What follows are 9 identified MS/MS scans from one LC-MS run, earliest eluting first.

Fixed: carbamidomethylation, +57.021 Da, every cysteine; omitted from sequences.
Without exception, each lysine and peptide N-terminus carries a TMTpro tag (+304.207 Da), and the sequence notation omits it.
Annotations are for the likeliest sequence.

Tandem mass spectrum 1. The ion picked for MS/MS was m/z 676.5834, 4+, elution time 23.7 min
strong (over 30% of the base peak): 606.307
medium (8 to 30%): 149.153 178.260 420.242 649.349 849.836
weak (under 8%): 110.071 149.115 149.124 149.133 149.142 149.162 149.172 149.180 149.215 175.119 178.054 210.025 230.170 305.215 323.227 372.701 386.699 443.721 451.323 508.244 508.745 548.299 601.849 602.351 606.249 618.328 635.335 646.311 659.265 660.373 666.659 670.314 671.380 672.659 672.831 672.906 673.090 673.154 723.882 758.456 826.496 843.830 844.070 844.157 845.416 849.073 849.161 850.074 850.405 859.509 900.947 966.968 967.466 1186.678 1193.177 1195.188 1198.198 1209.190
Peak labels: y1 = 175.119 | y6 = 670.314 | b1 = 420.242 | b2 = 548.299 | b3 = 635.335 | b4 2+ = 386.699 | b5 2+ = 443.721 | b6 2+ = 508.244 | immonium H = 110.071 | cleaved tag = 305.215 | b6 2+ M+1 = 508.745
Putative IDs: {"DQSHNENEEDKVSSSSFR": "90%"}
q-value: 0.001
Protein match: Bifunctional coenzyme A synthase (Coasy, Q9DBL7)
Species: Mus musculus
Measured neutral mass: 2702.304 Da
Residues the ladder does not order: N7-V12, S13-F17

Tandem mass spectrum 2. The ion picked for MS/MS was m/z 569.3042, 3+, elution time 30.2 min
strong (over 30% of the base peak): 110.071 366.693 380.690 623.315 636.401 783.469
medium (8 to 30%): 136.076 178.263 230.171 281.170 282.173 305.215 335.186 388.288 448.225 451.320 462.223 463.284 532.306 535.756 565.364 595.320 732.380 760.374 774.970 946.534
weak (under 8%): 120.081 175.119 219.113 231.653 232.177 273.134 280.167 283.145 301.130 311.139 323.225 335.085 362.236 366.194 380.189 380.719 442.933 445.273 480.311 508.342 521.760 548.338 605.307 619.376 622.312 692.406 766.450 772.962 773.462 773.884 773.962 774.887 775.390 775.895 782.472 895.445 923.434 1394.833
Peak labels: y1 = 451.320 | y2 = 565.364 | y3 = 636.401 | y4 = 783.469 | y5 = 946.534 | y7 2+ = 622.312 | b1 = 362.236 | b2 = 463.284 | b3 = 623.315 | b4 = 760.374 | b4 2+ = 380.690 | b5 = 923.434 | b5 2+ = 462.223 | b6 2+ = 535.756 | y2-NH3 = 548.338 | y3-NH3 = 619.376 | y4-NH3 = 766.450 | b2-H2O = 445.273 | b3-H2O = 605.307 | a3 = 595.320 | a4 = 732.380 | a5 = 895.445 | int(FA) = 219.113 | int(HY-CO) = 273.134 | int(YF-CO) = 283.145 | int(HY) = 301.130 | int(YF) = 311.139 | immonium H = 110.071 | immonium F = 120.081 | immonium Y = 136.076 | cleaved tag = 305.215
Putative IDs: {"GTCHYFANK": "99%"}
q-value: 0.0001
Measured neutral mass: 1704.891 Da
Residues the ladder does not order: none

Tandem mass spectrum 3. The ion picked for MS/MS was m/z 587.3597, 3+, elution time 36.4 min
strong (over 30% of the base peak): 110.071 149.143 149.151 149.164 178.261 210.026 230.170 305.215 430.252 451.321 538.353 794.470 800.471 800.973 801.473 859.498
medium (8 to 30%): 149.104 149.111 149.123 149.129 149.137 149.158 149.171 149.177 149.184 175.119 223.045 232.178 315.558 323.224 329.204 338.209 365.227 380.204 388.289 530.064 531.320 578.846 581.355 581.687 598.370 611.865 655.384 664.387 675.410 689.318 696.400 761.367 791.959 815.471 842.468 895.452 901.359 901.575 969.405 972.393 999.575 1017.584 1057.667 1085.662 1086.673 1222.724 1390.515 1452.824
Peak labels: y1 = 451.321 | y2 = 538.353 | y3 = 675.410 | y3 2+ = 338.209 | y5 = 901.575 | b5 = 859.498 | b5 2+ = 430.252 | b7 = 1085.662 | b8 = 1222.724 | b8 2+ = 611.865 | b9 2+ = 655.384 | y3-H2O 2+ = 329.204 | y6-NH3 = 999.575 | b2-NH3 = 531.320 | b5-NH3 = 842.468 | a7 = 1057.667 | precursor-H2O 3+ = 581.355 | precursor-NH3 3+ = 581.687 | immonium H = 110.071 | cleaved tag = 305.215
Putative IDs: {"SRPVDILHSK": "90%"}
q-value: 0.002
Protein match: Ermin (Ermn, Q5EBJ4)
Species: Mus musculus
Measured neutral mass: 1759.057 Da
Residues the ladder does not order: S1-D5

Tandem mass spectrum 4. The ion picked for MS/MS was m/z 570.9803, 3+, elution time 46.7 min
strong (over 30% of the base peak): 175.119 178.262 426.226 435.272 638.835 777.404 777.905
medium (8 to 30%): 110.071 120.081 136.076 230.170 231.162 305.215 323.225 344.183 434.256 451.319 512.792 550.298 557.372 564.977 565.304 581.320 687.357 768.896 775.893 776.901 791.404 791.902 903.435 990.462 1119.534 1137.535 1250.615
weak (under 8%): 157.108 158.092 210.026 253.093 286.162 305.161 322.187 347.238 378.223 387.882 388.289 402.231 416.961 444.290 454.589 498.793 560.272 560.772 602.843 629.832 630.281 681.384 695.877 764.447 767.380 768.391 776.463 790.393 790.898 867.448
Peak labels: y1 = 175.119 | y2 = 322.187 | y3 = 435.272 | y4 = 550.298 | y5 = 687.357 | y5 2+ = 344.183 | y7 = 903.435 | y8 = 990.462 | y9 = 1137.535 | y10 = 1250.615 | b1 2+ = 231.162 | b6 2+ = 512.792 | b7 2+ = 581.320 | b8 2+ = 638.835 | y1-H2O = 157.108 | y1-NH3 = 158.092 | y2-NH3 = 305.161 | y9-H2O = 1119.534 | b2-NH3 = 557.372 | b8-H2O 2+ = 629.832 | precursor-H2O 3+ = 564.977 | precursor-NH3 3+ = 565.304 | int(HD) = 253.093 | immonium H = 110.071 | immonium F = 120.081 | cleaved tag = 305.215
Putative IDs: {"RIFSSEHDIFR": "99%"}
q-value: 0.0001
Protein match: Long-chain specific acyl-CoA dehydrogenase, mitochondrial (Acadl, P51174)
Species: Mus musculus
Measured neutral mass: 1709.919 Da
Residues the ladder does not order: S5-E6

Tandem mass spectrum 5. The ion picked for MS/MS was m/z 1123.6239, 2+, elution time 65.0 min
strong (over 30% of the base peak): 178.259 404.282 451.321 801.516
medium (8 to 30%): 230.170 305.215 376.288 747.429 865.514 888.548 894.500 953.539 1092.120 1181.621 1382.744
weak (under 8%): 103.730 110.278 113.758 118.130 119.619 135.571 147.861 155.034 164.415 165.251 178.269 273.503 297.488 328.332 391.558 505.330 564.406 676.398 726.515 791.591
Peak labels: y1 = 451.321 | y2 = 564.406 | y5 = 865.514 | b1 = 404.282 | b2 = 505.330 | b4 = 676.398 | b5 = 747.429 | b6 = 894.500 | b9 = 1181.621 | y5-CH4SO = 801.516 | y6-CH4SO = 888.548 | a1 = 376.288 | cleaved tag = 305.215
Putative IDs: {"VTNGAFTGEISPGM(+15.99)IK": "98%"}
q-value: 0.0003
Protein match: Triosephosphate isomerase (Tpi1, P17751)
Species: Mus musculus
Measured neutral mass: 2245.233 Da
Residues the ladder does not order: N3-G4, T7-E9, I10-S11, P12-M14

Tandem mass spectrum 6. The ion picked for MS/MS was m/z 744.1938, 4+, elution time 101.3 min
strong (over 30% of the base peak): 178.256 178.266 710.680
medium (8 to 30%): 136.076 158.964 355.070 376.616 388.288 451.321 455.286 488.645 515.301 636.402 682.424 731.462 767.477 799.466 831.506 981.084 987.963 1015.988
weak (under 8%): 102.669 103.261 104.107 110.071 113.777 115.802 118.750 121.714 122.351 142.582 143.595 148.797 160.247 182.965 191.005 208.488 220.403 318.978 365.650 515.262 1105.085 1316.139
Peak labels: y1 = 451.321 | y3 = 636.402 | y4 = 799.466 | b4 = 731.462 | b7 2+ = 682.424 | b9 2+ = 767.477 | b10 2+ = 831.506 | b13 2+ = 981.084 | immonium Y = 136.076
Putative IDs: {"ALIEAEKVAQVAEITYGQK": "90%"}
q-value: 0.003
Protein match: Erlin-2 (Erlin2, Q8BFZ9)
Species: Mus musculus
Measured neutral mass: 2972.746 Da
Residues the ladder does not order: A1-E4, A5-K7, V8-A9, V11-E13, I14-T15, G17-Q18

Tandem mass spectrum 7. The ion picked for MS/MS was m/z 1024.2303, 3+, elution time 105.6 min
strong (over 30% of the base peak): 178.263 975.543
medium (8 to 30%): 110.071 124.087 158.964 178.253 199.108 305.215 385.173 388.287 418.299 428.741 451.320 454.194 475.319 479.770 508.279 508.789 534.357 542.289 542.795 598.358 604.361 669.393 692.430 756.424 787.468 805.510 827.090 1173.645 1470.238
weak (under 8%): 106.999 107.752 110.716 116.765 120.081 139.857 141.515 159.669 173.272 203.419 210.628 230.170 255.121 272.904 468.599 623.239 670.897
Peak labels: y1 = 451.320 | y2 = 598.358 | y3 = 669.393 | y4 = 756.424 | b1 = 418.299 | b2 = 475.319 | b5 = 787.468 | b7 = 975.543 | b9 = 1173.645 | y2-CH4SO = 534.357 | y4-CH4SO = 692.430 | y5-CH4SO = 805.510 | int(PTGE) = 385.173 | cleaved tag = 305.215
Putative IDs: {"LGPSQSTPTGESVISITELISAM(+15.99)K": "90%"}
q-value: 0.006
Protein match: Mitochondrial proton/calcium exchanger protein (Letm1, Q9Z2I0)
Species: Mus musculus
Measured neutral mass: 3069.669 Da
Residues the ladder does not order: P3-Q5, S6-T7, P8-T9, G10-I20

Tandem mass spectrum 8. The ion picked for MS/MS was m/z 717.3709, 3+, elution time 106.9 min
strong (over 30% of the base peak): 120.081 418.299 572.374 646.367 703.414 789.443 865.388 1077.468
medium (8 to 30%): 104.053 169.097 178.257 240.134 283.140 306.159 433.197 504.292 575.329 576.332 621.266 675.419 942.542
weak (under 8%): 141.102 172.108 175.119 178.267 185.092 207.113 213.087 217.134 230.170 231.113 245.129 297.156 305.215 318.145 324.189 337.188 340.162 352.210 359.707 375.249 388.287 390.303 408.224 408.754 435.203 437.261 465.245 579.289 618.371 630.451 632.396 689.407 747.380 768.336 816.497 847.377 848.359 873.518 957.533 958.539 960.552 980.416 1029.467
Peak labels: y1 = 175.119 | y2 = 306.159 | y3 = 435.203 | y5 = 621.266 | y6 = 768.336 | y7 = 865.388 | y7 2+ = 433.197 | y8 = 980.416 | y9 = 1077.468 | b1 = 418.299 | b3 = 572.374 | b4 = 703.414 | b5 = 816.497 | b6 = 873.518 | b7 = 960.552 | y7-H2O = 847.377 | y7-NH3 = 848.359 | b7-H2O = 942.542 | a1 = 390.303 | a4 = 675.419 | int(PD-CO) = 185.092 | int(PD) = 213.087 | int(PF-CO) = 217.134 | int(PF) = 245.129 | immonium M = 104.053 | immonium F = 120.081 | cleaved tag = 305.215
Putative IDs: {"LPGMIGSLPDPFGEEMR": "99%"}
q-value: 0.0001
Protein match: Acid ceramidase (Asah1, Q9WV54)
Species: Mus musculus
Measured neutral mass: 2149.091 Da
Residues the ladder does not order: P2-G3, G13-E14

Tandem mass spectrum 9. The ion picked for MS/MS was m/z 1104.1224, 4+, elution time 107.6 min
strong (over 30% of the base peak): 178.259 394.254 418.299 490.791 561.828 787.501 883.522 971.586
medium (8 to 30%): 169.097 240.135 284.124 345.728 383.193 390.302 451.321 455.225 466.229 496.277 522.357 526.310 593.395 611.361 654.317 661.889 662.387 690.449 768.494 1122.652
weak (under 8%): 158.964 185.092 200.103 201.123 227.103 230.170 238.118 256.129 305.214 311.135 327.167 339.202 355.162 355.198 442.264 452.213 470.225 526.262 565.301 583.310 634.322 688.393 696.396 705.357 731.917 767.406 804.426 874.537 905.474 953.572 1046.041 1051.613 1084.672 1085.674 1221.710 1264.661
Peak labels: y1 = 451.321 | y2 = 522.357 | y3 = 593.395 | y4 = 690.449 | y4 2+ = 345.728 | y5 = 787.501 | y5 2+ = 394.254 | y6 = 874.537 | y7 = 971.586 | y8 = 1084.672 | b1 = 418.299 | b5 = 768.494 | b6 = 883.522 | b8 = 1051.613 | b9 = 1122.652 | b10 = 1221.710 | y7-H2O = 953.572 | a1 = 390.302 | int(PA) = 169.097 | int(SP) = 185.092 | int(QA) = 200.103 | int(VT) = 201.123 | int(PE) = 227.103 | int(PAS-H2O) = 238.118 | int(PAA) = 240.135 | int(PAS) = 256.129 | int(DPA) = 284.124 | int(PASA) = 327.167 | int(QLP) = 339.202 | int(DPAA) = 355.162 | int(VDPA) = 383.193 | int(LSIQ) = 442.264 | int(PASAQ) = 455.225 | int(PPGVD) = 466.229 | int(PEGVL) = 496.277 | int(PASAQA) = 526.262 | int(PEGVLS) = 583.310 | cleaved tag = 305.214 | y8 M+1 = 1085.674
Putative IDs: {"LPPGVDPAAVTSALSPEGVLSIQATPASAQAQLPSPPAAK": "90%"}
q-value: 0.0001
Protein match: Heat shock protein beta-6 (Hspb6, Q5EBG6)
Species: Mus musculus
Measured neutral mass: 4412.460 Da
Residues the ladder does not order: P2-V5, P7-A8, T11-Q32

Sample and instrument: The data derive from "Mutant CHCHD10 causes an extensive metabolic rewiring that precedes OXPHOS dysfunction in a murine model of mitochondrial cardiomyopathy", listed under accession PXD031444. The sample was prepared from Mus musculus. Recorded for this sample: material: heart. The sample was digested using trypsin. Precursors were fragmented using HCD; instrument: Orbitrap Fusion Lumos.